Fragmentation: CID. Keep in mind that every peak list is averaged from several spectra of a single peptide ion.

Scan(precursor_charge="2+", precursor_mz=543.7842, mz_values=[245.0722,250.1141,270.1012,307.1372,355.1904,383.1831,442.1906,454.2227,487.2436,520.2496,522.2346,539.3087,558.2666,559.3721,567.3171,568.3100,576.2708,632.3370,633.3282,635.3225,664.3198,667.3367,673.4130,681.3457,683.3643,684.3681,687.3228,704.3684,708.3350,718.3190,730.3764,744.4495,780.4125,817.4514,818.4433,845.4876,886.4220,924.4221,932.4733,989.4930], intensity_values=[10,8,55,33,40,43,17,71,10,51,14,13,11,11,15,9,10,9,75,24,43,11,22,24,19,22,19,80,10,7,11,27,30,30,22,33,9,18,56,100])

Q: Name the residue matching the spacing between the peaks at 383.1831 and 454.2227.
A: For a gap of 71.0396, the match is alanine (A), with residue mass 71.0371.

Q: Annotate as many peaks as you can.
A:
  307.1372 y2
  520.2496 y4
  633.3282 y5
  704.3684 y6
  817.4514 y7
  932.4733 y8
  989.4930 y9
  270.1012 b3
  383.1831 b4
  454.2227 b5
  567.3171 b6
  681.3457 b7
  780.4125 b8
  687.3228 y6-NH3
  664.3198 b7-NH3
  355.1904 a4
  539.3087 a6
  818.4433 y7 iso1

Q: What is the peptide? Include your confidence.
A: PGDLAINVC[+57.0215]K, 0.99

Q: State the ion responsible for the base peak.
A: Ion: y9. m/z: 989.4930. Corresponds to the last 9 residues (GDLAINVCK), charge 1+.

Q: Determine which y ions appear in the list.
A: y2, y4, y5, y6, y7, y8 and y9.

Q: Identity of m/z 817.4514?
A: The ion y7 gives the peak at m/z 817.4514; it corresponds to the last 7 residues (LAINVCK), charge 1+.